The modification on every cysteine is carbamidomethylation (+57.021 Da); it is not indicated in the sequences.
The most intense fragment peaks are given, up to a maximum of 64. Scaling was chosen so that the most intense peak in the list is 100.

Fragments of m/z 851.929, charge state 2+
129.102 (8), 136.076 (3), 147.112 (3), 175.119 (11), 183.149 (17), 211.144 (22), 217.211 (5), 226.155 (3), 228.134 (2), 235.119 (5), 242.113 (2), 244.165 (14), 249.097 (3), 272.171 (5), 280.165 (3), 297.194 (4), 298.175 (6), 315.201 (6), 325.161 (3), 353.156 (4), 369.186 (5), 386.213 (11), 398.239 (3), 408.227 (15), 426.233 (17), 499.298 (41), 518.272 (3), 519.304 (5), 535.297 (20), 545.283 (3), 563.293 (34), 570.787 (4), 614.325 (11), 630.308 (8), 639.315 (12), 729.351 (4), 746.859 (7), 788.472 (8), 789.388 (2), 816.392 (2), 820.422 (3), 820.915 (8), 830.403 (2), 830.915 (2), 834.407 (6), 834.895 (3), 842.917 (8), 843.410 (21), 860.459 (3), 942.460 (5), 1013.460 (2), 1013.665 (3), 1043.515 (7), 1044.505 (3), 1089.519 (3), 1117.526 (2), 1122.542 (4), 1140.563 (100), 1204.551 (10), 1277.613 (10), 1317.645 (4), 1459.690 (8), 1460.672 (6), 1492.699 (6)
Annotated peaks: [(175.119, "y1"), (386.213, "y3"), (499.298, "y4"), (614.325, "y5"), (729.351, "y6"), (942.460, "y8"), (1043.515, "y9"), (1140.563, "y10"), (570.787, "y10++"), (1277.613, "y11"), (639.315, "y11++"), (1492.699, "y13"), (746.859, "y13++"), (211.144, "b2"), (298.175, "b3"), (426.233, "b4"), (563.293, "b5"), (860.459, "b8"), (1089.519, "b10"), (1204.551, "b11"), (1317.645, "b12"), (369.186, "y3-NH3"), (1122.542, "y10-H2O"), (630.308, "y11-H2O++"), (280.165, "b3-H2O"), (408.227, "b4-H2O"), (545.283, "b5-H2O"), (183.149, "a2"), (398.239, "a4"), (535.297, "a5"), (842.917, "precursor-H2O++"), (235.119, "int(HP)"), (353.156, "int(SQH)")]
Best candidate: [Delta:H(2)C(2)]-ALSQHPTVNDDLPNR
Match probability: 85%
Could also be: none close
Mods: an acetaldehyde adduct on the N-terminus
Calculated monoisotopic mass: 1701.8434 Da
Intensity explained: 73%
Bond coverage: 12 of 14
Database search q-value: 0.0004
From protein: Flavin-containing monooxygenase 5 (Fmo5, P97872)
Order taken from the database: A1-L2, P13-N14

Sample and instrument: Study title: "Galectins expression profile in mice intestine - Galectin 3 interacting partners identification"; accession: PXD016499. Material from Mus musculus was analysed. The sample: strain: C57BL/6; material: jejunum enterocytes. The protein sample was treated with trypsin for digestion. Precursors were fragmented using HCD.